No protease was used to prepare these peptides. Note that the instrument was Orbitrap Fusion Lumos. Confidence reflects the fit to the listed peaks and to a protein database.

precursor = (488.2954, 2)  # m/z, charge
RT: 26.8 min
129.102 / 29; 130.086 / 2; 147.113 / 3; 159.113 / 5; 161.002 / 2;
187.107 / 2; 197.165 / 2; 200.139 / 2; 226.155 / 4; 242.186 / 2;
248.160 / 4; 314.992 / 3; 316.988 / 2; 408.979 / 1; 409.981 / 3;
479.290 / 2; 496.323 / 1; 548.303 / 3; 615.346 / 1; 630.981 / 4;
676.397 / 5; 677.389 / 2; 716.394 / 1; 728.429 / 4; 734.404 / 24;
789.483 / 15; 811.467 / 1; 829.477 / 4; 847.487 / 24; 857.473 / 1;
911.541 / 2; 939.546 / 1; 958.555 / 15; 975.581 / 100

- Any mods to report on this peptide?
  No modifications to list.

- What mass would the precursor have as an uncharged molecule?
  974.576 Da, where the mass equals 2 times (m/z − 1.00728).

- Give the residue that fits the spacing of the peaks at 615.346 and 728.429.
  Between the peaks lies a gap of 113.083, matching leucine or isoleucine (L/I), for which the residue mass is 113.084.

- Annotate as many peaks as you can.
  precursor at 975.58, y1-H2O at 129.10, y8 at 847.49, y7 at 734.40, b8 at 829.48, y2 at 248.16, b7 at 728.43, y1 at 147.11, precursor-H2O++ at 479.29, b2 at 242.19, y1-NH3 at 130.09, y6 at 677.39, b8-H2O at 811.47, y7-H2O at 716.39, b6 at 615.35

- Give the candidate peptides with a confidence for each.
  - KLGSQTLTK - 99%

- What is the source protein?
  GTPase IMAP family member 2 (GIMAP2, Q9UG22), residues 51 to 59.